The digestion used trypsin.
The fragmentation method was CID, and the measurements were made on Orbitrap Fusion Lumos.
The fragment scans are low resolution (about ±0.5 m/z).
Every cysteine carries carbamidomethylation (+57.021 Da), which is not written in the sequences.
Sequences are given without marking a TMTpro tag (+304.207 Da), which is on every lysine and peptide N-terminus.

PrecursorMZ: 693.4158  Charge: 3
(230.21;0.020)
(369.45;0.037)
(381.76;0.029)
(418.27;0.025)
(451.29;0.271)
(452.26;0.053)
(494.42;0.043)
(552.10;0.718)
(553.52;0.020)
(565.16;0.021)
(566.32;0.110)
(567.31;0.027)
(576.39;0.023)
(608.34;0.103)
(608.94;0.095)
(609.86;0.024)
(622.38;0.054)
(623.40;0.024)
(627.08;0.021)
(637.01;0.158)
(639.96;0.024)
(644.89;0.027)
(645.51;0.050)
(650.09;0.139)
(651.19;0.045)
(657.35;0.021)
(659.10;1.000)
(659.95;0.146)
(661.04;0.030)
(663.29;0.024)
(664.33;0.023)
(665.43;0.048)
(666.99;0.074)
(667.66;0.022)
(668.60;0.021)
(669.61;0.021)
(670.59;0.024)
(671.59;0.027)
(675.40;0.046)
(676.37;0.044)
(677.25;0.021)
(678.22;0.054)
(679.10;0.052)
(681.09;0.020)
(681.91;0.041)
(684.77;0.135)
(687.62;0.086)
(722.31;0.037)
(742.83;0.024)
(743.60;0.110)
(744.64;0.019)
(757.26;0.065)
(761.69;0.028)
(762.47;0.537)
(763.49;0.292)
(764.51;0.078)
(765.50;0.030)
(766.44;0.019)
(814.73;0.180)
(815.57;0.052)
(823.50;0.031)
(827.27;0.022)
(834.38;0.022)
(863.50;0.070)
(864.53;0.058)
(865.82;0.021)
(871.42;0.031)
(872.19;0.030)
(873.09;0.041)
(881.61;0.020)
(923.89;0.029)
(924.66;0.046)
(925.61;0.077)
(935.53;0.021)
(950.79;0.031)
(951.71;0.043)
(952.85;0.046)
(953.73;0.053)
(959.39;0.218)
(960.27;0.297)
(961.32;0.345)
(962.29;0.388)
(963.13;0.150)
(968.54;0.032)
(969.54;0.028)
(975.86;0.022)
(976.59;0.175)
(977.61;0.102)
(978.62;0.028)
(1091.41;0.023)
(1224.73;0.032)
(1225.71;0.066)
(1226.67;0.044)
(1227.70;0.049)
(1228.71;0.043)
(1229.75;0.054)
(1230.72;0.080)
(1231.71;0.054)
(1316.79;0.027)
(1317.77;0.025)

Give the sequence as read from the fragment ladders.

Precursor neutral mass is 2077.226 Da (m/z 693.4158, charge state 3+).

y series, reading in from the C-terminus, initial value water plus a proton (19.018):
y1 451.29: +432.27 = K(+304.21)
y2 566.32: +115.03 = D
y3 665.43: +99.11 = V
y4 762.47: +97.04 = P
y5 863.50: +101.03 = T
y6 976.59: +113.09 = L/I
Remaining mass between the last y ion and MH+: 1101.64 = an unassigned stretch

Reading, N- to C-terminus: [1101.64]LTPVDK (unresolved stretches are given as masses). Leu and Ile weigh the same, so both are written L.

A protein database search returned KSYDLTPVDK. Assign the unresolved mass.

[TMTpro]-K[TMTpro]SYD accounts for the 1101.64 gap (calc. 1101.632).
The peptide's calculated mass is 2077.224 Da.

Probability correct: 0.99
Annotation:
451.29 → y_1
452.26 → y_1+i
552.10 → b_4(2+)
566.32 → y_2
567.31 → y_2+i
608.34 → b_5(2+)
650.09 → b_6-18(2+)
659.10 → b_6(2+)
665.43 → y_3
687.62 → prec-18(3+)
762.47 → y_4
763.49 → y_4+i
814.73 → b_9(2+)
863.50 → y_5
976.59 → y_6
977.61 → y_6+i
1316.79 → b_6
1317.77 → b_6+i